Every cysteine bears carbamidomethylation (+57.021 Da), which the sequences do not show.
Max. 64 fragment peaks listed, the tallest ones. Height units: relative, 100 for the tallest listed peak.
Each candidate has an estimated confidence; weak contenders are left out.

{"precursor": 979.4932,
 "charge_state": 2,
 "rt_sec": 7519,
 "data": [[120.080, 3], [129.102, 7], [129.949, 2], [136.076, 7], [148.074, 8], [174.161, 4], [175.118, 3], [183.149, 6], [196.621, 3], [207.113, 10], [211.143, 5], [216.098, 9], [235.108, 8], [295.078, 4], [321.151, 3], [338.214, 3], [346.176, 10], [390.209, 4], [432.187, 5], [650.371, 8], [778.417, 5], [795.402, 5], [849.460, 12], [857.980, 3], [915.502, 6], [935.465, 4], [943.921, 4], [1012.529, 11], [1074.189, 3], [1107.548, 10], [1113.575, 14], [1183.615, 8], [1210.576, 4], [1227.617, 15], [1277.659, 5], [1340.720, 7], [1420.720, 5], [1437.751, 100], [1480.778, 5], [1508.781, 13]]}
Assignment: SFSQAPLNTYAQFINTR (confidence 99%)
PTMs: none
Elemental formula: C88H132N24O27
Theoretical neutral mass: 1956.9694 Da
Precursor mass error: +1.3 ppm
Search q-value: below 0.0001
Species: Caenorhabditis elegans
Stretches of unproven order: S1-F2, S3-Q4, F13-I14, N15-T16
Peaks accounted for: 120.080 [F immonium]; 136.076 [Y immonium]; 175.118 [y1]; 183.149 [int(PL-CO)]; 207.113 [a2]; 211.143 [int(PL)]; 216.098 [int(SQ)]; 235.108 [b2]; 390.209 [y3]; 432.187 [b4-H2O]; 650.371 [y5]; 778.417 [y6]; 849.460 [y7]; 1012.529 [y8]; 1113.575 [y9]; 1210.576 [y10-NH3]; 1227.617 [y10]; 1340.720 [y11]; 1420.720 [y12-NH3]; 1437.751 [y12]; 1508.781 [y13]

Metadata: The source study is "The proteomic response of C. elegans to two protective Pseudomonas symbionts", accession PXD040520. The sample derives from Caenorhabditis elegans. Sample conditions: material: whole body; genotype: wild type; treatment: Escherichia coli OP50 (control); time: 12 h post L4 (young adult); medium: peptone-free medium plates. Digestion enzyme: trypsin. The measurements used Orbitrap Fusion Lumos as the mass spectrometer and HCD for fragmentation.